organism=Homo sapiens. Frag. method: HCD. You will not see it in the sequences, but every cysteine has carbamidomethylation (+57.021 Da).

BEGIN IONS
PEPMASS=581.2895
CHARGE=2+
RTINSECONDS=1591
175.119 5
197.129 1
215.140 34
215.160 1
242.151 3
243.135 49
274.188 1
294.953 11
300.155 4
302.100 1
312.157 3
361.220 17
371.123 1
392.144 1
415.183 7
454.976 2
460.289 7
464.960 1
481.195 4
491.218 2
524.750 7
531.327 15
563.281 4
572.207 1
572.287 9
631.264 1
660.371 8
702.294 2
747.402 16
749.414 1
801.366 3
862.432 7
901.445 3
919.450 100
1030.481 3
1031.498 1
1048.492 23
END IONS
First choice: IQ[Deamidated]GDSEAVSVR (prob. 99%)
Formula: C47H80N14O20 | Calculated mass: 1160.5673 Da | Cleavages seen: 10 of 10 | From protein: cAMP-dependent protein kinase inhibitor gamma (PKIG, Q9Y2B9) | Organism: Homo sapiens | Order not fixed by the main ion series: none
Explained peaks: y1 = 175.12, a2 = 215.14, b2 = 243.14, y2 = 274.19, b3 = 300.16, int. Q[Deamidated]GD = 302.10, y3 = 361.22, b4 = 415.18, y4 = 460.29, y10^2 = 524.75, y5 = 531.33, precursor-H2O^2 = 572.29, b6 = 631.26, y6 = 660.37, b7 = 702.29, y7 = 747.40, b8 = 801.37, y8 = 862.43, y9-H2O = 901.45, y9 = 919.45, y10-H2O = 1030.48, y10 = 1048.49